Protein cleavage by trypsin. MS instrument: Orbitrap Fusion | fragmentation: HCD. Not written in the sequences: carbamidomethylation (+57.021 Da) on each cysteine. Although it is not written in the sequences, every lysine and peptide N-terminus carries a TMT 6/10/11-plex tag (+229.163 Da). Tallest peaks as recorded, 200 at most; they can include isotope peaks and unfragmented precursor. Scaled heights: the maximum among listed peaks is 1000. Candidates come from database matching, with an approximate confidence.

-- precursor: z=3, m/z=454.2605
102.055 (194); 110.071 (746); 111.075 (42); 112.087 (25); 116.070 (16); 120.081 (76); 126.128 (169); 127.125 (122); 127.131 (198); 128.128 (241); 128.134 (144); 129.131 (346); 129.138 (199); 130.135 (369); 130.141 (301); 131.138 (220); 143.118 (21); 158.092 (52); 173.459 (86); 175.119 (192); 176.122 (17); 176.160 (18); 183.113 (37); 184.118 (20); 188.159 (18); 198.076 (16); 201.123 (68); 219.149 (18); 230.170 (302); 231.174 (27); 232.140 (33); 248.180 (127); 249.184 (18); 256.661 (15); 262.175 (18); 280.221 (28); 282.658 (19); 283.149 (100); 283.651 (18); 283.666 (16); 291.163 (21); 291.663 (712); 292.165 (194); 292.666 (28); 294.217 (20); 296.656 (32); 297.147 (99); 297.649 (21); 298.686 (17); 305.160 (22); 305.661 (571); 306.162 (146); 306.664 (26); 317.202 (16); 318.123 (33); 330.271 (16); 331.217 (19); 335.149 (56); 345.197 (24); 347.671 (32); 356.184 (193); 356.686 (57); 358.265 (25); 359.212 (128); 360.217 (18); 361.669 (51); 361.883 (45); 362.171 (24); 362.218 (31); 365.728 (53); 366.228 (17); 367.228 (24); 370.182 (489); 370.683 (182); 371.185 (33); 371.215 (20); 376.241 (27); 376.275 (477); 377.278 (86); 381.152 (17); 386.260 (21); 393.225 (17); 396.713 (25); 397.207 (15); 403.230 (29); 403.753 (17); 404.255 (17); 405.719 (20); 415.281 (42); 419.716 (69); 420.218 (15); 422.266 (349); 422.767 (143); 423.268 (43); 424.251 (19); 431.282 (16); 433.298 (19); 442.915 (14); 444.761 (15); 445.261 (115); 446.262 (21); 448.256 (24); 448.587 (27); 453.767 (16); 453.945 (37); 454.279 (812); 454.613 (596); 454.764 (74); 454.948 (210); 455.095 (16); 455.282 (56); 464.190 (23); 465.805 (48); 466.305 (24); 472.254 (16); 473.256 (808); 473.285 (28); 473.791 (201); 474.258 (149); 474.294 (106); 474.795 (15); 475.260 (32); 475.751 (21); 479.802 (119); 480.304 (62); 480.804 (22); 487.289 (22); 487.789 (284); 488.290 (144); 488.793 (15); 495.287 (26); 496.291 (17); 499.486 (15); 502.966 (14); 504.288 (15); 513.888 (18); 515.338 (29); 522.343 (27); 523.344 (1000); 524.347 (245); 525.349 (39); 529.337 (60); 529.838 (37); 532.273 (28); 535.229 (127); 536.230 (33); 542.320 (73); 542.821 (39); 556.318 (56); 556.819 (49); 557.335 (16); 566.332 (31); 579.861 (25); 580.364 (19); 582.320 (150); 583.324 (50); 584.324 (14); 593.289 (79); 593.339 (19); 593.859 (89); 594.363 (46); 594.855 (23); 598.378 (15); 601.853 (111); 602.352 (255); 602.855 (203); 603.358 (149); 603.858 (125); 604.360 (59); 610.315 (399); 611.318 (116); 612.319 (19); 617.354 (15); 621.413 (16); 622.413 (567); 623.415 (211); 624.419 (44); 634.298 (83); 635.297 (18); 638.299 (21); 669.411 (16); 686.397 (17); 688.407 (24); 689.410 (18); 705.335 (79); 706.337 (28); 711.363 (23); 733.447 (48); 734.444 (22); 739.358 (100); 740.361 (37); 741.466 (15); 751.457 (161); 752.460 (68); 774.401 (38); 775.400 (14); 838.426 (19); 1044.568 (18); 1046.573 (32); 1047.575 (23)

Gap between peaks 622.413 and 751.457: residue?
The separation is 129.044, consistent with glutamate (E) at residue mass 129.043.

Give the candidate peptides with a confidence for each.
#1 ENHEVFK: 99%

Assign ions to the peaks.
| m/z | ion |
|---|---|
| 376.28 | y_1 |
| 523.34 | y_2 |
| 262.18 | y_2 2+ |
| 622.41 | y_3 |
| 751.46 | y_4 |
| 444.76 | y_5 2+ |
| 359.21 | b_1 |
| 473.26 | b_2 |
| 610.32 | b_3 |
| 305.66 | b_3 2+ |
| 739.36 | b_4 |
| 370.18 | b_4 2+ |
| 838.43 | b_5 |
| 419.72 | b_5 2+ |
| 358.27 | y_1-H2O |
| 733.45 | y_4-H2O |
| 367.23 | y_4-H2O 2+ |
| 593.29 | b_3-NH3 |
| 296.66 | b_3-H2O 2+ |
| 297.15 | b_3-NH3 2+ |
| 361.67 | b_4-NH3 2+ |
| 331.22 | a_1 |
| 445.26 | a_2 |
| 582.32 | a_3 |
| 711.36 | a_4 |
| 448.26 | precursor-H2O 3+ |
| 448.59 | precursor-NH3 3+ |
| 381.15 | internal NHE |
| 102.06 | imm. E |
| 110.07 | imm. H |
| 120.08 | imm. F |
| 230.17 | tag ion |
| 126.13 | reporter ion |
| 127.13 | reporter ion |
| 127.13 | reporter ion |
| 128.13 | reporter ion |
| 128.13 | reporter ion |
| 129.13 | reporter ion |
| 129.14 | reporter ion |
| 130.14 | reporter ion |
| 130.14 | reporter ion |
| 131.14 | reporter ion |
| 111.08 | imm. H isotope |
| 231.17 | tag ion isotope |
| 297.65 | b_3-NH3 2+ isotope |
| 306.16 | b_3 2+ isotope |
| 306.66 | b_3 2+ 2nd isotope |
| 360.22 | b_1 isotope |
| 362.17 | b_4-NH3 2+ isotope |
| 370.68 | b_4 2+ isotope |
| 371.19 | b_4 2+ 2nd isotope |
| 377.28 | y_1 isotope |
| 420.22 | b_5 2+ isotope |
| 446.26 | a_2 isotope |
| 474.26 | b_2 isotope |
| 475.26 | b_2 2nd isotope |
| 524.35 | y_2 isotope |
| 525.35 | y_2 2nd isotope |
| 583.32 | a_3 isotope |
| 584.32 | a_3 2nd isotope |
| 611.32 | b_3 isotope |
| 612.32 | b_3 2nd isotope |
| 623.42 | y_3 isotope |
| 624.42 | y_3 2nd isotope |
| 734.44 | y_4-H2O isotope |
| 740.36 | b_4 isotope |
| 752.46 | y_4 isotope |